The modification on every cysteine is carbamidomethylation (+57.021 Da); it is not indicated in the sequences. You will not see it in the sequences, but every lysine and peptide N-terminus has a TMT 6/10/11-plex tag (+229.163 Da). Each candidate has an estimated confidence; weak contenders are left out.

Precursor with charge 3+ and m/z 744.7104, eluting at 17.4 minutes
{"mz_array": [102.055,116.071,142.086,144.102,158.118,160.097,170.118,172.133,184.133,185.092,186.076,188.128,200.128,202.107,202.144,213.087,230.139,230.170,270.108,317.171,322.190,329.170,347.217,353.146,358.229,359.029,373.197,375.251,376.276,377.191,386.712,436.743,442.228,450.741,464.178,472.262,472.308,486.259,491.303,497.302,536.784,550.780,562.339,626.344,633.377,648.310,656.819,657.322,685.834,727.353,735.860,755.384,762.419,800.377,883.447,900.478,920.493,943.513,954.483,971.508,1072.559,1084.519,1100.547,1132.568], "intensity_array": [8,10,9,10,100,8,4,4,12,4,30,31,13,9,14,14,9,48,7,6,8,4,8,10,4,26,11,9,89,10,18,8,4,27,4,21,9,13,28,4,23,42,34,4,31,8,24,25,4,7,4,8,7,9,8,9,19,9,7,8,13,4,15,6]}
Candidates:
1. QREEQAEPDGTEAADK | 75%
Ions assigned: y1 +K (376.276); y2 +D (491.303); y3 +A (562.339); y4 +A (633.377); y5 +E (762.419); y7 +GT (920.493); y9 +PD (1132.568); b1 +Q (358.229); b3++ +RE (322.190); b4++ +E (386.712); b5 +Q (900.478); b5++ (450.741); b6 +A (971.508); b6++ (486.259); b7 +E (1100.547); b7++ (550.780); b9++ +PD (656.819); b11++ +GT (735.860); b12++ +E (800.377); y5-NH3++ (373.197); b2-NH3 (497.302); b3-NH3 (626.344); b4-NH3 (755.384); b5-NH3 (883.447); b5-NH3++ (442.228); b6-NH3 (954.483); b9-NH3++ (648.310); a6 (943.513); a7 (1072.559); int. PD-CO (185.092); int. PD (213.087); int. PDG (270.108); imm E (102.055); intact tag (230.170); b9++ isotope (657.322)

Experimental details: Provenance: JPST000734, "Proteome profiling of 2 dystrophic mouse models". The biological source of the sample is Mus musculus. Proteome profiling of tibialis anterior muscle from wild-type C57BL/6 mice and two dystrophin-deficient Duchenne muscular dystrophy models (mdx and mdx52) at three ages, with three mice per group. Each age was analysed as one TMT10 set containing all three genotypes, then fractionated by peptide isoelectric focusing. Sample conditions: strain: C57BL/6 background; material: tibialis anterior muscle; health: mixed: healthy and Duchenne muscular dystrophy models; time: 80 weeks of age; multiplexed genotypes: wild type, mdx, mdx52 (3 mice each); fraction: IEF fraction 23. Enzyme used for proteolysis: trypsin. Mass spectrometer: Q Exactive. Fragmentation method: HCD.